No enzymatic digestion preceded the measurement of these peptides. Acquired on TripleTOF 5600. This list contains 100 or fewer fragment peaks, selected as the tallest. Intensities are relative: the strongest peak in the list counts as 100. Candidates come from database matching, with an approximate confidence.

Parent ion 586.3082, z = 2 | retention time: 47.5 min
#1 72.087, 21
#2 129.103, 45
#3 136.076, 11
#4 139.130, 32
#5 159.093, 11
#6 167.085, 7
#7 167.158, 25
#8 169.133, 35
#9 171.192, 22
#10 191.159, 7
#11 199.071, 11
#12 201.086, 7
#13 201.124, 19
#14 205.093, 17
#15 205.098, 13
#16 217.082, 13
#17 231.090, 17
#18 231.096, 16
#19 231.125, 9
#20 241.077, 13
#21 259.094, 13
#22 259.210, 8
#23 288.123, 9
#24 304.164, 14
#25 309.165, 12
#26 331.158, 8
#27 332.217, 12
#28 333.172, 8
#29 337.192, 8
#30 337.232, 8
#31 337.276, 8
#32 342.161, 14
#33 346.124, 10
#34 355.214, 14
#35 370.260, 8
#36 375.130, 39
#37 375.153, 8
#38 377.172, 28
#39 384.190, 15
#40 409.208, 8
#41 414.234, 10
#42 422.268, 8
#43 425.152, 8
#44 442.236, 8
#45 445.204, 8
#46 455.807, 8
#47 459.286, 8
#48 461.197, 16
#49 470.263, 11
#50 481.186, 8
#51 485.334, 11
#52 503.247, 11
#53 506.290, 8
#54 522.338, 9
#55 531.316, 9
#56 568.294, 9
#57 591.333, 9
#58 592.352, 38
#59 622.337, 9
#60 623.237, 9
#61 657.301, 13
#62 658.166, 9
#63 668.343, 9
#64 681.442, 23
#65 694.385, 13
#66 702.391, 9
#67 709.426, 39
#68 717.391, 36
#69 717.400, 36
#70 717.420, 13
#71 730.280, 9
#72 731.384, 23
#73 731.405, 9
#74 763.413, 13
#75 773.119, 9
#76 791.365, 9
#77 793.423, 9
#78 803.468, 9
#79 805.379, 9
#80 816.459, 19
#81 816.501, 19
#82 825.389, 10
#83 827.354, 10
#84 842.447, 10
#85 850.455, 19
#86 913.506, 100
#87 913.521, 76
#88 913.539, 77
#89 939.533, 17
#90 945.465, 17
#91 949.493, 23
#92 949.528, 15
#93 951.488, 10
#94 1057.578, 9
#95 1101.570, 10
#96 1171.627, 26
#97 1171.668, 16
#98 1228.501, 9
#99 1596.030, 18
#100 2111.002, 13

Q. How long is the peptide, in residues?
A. Its length is 10 residues.

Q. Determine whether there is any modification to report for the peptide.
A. No modifications to list.

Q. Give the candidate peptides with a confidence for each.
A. EEPVGRLSVW
Confidence: very strong

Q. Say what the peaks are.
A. imm. W 159.09 | y(1) 205.10 | a(2) 231.10 | b(2) 259.09 | y(2) 304.16 | b(6) 668.34 | y(6) 717.40 | b(7)-H2O 763.41 | y(7) 816.46 | b(8)-H2O 850.46 | y(8) 913.52 | b(9)-H2O 949.49

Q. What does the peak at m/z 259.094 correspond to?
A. That's b(2) at m/z 259.094, in other words the first 2 residues (EE), charge 1+.

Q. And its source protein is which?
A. Tectonin beta-propeller repeat-containing protein 1 (TECPR1, Q7Z6L1), residues 203 to 212.